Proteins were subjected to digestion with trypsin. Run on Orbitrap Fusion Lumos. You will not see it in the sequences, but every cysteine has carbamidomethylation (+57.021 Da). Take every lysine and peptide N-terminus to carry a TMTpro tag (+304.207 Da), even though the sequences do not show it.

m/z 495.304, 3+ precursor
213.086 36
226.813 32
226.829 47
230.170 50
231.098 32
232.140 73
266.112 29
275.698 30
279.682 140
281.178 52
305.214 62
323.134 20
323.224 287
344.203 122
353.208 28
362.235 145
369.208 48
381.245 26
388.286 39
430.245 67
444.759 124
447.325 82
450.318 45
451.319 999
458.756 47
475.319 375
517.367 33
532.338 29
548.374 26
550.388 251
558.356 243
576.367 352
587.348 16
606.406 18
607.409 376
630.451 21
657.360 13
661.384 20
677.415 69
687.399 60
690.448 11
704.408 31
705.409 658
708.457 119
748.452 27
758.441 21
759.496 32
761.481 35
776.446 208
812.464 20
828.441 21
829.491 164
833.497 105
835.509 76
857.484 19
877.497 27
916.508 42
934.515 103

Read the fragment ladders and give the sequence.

The neutral mass is 1482.890 Da for the 3+ precursor at m/z 495.304.

From the C-terminus, the y series, with water plus one proton (19.018) as its origin:
y1 451.319: +432.301 = K(+304.21)
y2 550.388: +99.069 = V
y3 607.409: +57.021 = G
y4 708.457: +101.048 = T
Going from the last y ion to the whole peptide (MH+): 775.44 = a gap, left open

The b series is read from the N-terminus and starts from a proton (1.007):
b1 362.235: +361.228 = G with the terminal +304.21
b2 475.319: +113.084 = L/I
b3 576.367: +101.048 = T
b4 705.409: +129.042 = E
b5 776.446: +71.037 = A
b6 877.497: +101.051 = T
b7 934.515: +57.018 = G
From the final b ion to the full peptide (MH+, water subtracted): 531.37 = a gap that may be K(+304.21) + V (this step gives no order)

The peptide in the match is GITEATGVK, at 1482.890 Da by calculation. The mass differences alone cannot distinguish L from I.

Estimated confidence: secure
Identified fragments:
y1+ +K 451.319
y2+ +V 550.388
y2++ 275.698
y3+ +G 607.409
y4+ +T 708.457
b1+ +G 362.235
b2+ +I 475.319
b3+ +T 576.367
b4+ +E 705.409
b5+ +A 776.446
b6+ +T 877.497
b7+ +G 934.515
y4-H2O+ 690.448
y5-H2O+ 761.481
y5-H2O++ 381.245
b3-H2O+ 558.356
b4-H2O+ 687.399
b5-H2O+ 758.441
b7-H2O+ 916.508
a2+ 447.325
a3+ 548.374
a4+ 677.415
a5+ 748.452
internal TE-H2O 213.086
internal TE 231.098
whole tag 305.214